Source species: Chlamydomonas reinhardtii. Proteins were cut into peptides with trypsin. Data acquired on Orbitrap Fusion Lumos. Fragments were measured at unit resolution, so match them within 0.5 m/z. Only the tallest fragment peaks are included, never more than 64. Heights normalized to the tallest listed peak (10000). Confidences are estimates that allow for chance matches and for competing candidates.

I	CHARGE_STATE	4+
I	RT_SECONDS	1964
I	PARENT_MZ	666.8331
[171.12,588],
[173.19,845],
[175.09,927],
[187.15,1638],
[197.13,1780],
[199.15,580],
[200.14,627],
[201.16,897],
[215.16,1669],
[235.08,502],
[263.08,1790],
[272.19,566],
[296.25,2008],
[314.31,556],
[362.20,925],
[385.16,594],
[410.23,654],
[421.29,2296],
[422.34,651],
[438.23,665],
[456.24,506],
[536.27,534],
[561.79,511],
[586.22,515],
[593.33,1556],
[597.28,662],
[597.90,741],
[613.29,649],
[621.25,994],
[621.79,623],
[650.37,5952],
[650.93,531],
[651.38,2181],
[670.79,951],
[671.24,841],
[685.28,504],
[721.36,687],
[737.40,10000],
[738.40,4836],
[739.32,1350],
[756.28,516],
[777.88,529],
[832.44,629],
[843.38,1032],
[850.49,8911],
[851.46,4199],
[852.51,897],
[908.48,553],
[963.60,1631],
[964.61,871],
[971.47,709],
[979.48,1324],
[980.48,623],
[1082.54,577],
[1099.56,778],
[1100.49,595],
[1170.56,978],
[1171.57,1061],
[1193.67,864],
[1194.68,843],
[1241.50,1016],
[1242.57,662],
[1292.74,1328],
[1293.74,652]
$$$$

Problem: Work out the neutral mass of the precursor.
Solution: 2663.303 Da; that is (m/z − 1.00728) times 4.

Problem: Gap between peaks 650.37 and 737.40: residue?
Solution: A difference of 87.03 is observed; it matches serine (S), residue mass 87.03.

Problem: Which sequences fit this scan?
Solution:
1) ITVAAQQSAHDAVM[Oxidation]DFILSGGDFVR: almost certain

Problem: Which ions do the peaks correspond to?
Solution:
175.09: y1
187.15: a2
197.13: b2-H2O
215.16: b2
296.25: b3-H2O
314.31: b3
385.16: b4
421.29: y3
422.34: y3 13C
438.23: b5-H2O
456.24: b5
536.27: y4
561.79: b11²⁺
593.33: y5
597.28: b12²⁺
613.29: y11²⁺
650.37: y6
737.40: y7
738.40: y7 13C
777.88: b15²⁺
832.44: y8-H2O
850.49: y8
963.60: y9
979.48: a10
1193.67: b12
1292.74: b13
1293.74: b13 13C

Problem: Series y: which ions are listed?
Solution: y1, y3, y4, y5, y6, y7, y8, y9 and y11.

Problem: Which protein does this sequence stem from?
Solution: Pherophorin domain-containing protein (CHLRE_06g258800v5, A0A2K3DMI5), residues 1175 to 1199; it is shared, with other genes numbering 1.